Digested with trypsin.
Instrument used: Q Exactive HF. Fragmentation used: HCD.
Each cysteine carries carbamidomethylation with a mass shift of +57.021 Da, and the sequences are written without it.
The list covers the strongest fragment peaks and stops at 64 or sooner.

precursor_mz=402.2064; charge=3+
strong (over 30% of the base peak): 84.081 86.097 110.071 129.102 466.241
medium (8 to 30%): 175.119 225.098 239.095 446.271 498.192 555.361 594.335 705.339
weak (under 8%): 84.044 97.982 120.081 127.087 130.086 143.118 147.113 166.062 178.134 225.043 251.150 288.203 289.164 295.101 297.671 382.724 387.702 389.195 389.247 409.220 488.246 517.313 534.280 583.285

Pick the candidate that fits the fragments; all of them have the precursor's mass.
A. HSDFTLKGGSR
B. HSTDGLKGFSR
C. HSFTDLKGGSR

HSTDGLKGFSR, choice B. Series b and y, matched ions: 3 for A, 9 for B and 3 for C.

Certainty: 99%
Peak annotations:
mz,ion
84.081,immonium K-17
86.097,immonium L/I
110.071,immonium H
120.081,immonium F
175.119,y1
225.098,b2
297.671,y5(2+)
382.724,y7(2+)
409.220,y3
466.241,y4
498.192,b5
534.280,y10(2+)
594.335,y5